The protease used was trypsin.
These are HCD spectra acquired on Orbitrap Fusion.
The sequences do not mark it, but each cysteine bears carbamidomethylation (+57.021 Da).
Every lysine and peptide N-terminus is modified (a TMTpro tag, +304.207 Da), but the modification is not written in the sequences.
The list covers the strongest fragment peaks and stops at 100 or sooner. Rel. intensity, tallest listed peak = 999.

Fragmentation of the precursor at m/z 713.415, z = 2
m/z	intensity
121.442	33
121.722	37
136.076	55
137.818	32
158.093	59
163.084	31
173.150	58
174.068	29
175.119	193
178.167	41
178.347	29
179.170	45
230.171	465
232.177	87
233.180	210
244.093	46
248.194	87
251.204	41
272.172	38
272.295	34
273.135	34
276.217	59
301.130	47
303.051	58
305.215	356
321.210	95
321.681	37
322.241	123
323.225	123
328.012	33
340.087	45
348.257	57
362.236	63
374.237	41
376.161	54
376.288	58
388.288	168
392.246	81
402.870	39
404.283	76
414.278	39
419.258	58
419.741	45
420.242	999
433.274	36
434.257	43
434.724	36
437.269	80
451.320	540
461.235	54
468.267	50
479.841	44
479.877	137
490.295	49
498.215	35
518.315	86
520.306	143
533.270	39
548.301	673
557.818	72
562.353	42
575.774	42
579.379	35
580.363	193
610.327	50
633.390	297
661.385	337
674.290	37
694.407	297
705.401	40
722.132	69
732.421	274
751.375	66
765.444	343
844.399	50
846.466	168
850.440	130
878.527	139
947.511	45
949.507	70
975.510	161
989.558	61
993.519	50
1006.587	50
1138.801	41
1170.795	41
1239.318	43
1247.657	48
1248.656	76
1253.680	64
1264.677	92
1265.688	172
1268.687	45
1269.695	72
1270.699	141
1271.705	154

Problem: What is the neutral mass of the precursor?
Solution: Mass (neutral) 1424.815 Da, computed as (m/z − 1.00728) × 2.

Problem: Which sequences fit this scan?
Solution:
* DQIANEK, probability 99%

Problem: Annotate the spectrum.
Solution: int(NE) = 244.09, whole tag = 305.22, a1 = 392.25, b1 = 420.24, y1 = 451.32, a2 = 520.31, b2 = 548.30, y2-H2O = 562.35, y2 = 580.36, a3 = 633.39, b3 = 661.39, y3 = 694.41, b4 = 732.42, y4 = 765.44, b5 = 846.47, y5 = 878.53, a6 = 947.51, b6 = 975.51, y6-NH3 = 989.56, y6 = 1006.59

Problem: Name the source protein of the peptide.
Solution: Family with sequence similarity 13, member A (Fam13a, D3ZA02), residues 474 to 480.

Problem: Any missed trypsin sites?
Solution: Count: 0.

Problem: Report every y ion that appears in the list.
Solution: y1, y2, y3, y4, y5 and y6.

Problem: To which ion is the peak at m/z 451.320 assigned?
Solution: m/z 451.320: y1, the last residue (K), charge 1+.